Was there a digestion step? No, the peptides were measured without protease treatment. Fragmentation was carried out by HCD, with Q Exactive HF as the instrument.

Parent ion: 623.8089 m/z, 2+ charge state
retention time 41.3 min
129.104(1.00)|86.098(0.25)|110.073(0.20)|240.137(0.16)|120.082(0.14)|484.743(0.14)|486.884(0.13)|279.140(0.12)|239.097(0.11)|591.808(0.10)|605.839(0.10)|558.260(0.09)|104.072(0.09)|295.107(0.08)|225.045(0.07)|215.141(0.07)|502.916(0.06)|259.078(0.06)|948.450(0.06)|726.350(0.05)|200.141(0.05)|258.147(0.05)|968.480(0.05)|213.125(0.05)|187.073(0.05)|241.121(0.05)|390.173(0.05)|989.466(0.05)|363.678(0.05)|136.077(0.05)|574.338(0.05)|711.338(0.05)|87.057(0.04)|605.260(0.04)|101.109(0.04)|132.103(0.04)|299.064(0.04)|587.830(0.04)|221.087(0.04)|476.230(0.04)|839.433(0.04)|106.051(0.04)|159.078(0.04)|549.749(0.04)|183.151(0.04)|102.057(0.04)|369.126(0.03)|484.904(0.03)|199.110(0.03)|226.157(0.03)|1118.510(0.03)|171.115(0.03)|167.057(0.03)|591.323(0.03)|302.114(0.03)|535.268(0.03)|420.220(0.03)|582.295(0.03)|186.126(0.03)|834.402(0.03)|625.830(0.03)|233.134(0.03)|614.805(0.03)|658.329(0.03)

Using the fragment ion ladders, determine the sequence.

Precursor neutral mass is 1245.603 Da (m/z 623.8089, charge state 2+).

The y-ion series, read from the C-terminus, with a start of 19.018 (water plus a proton):
y1 132.103: +113.085 = L/I
y2 279.140: +147.037 = M(+15.99)
y 658.329: +379.189 = a gap of unknown composition
y 989.466: +331.137 = a gap of unknown composition
y 1118.510: +129.044 = E
Final y -> MH+: 128.10 = K

b fragments, read from the N-terminus, starting with one proton (1.007):
b2 258.147: +257.140 = tentatively E + K, or R + T, order unknown
b 726.350: +468.203 = a gap of unknown composition
b 839.433: +113.083 = L/I
b 968.480: +129.047 = E
(MH+ - H2O) less the final b ion: 260.12 = tentatively L/I + M(+15.99), or P + Y, order unknown

b 726.350 plus y 658.329 differs from the neutral mass plus two protons by 137.06 = H

The steps fix KE<331.137>HLEM(ox)L, where a mass stands for residues that they leave open. Leu and Ile weigh the same, so both are written L.

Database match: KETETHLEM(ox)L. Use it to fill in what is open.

TET accounts for the 331.137 gap (calc. 331.138).
The peptide's calculated mass is 1245.591 Da.

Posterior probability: 0.99
Marked peaks: 86.098: imm L/I, 110.073: imm H, 240.137: b2-H2O, 484.743: b8++, 279.140: y2, 591.808: parent-CH4SO++, 558.260: b9++, 215.141: y2-CH4SO, 726.350: b6, 258.147: b2, 968.480: b8, 241.121: b2-NH3, 390.173: y3-H2O, 989.466: y8, 363.678: b6++, 101.109: a1, 132.103: y1, 476.230: b8-NH3++, 839.433: b7, 549.749: b9-NH3++, 102.057: imm E, 1118.510: y9, 420.220: b7++, 614.805: parent-H2O++, 658.329: y5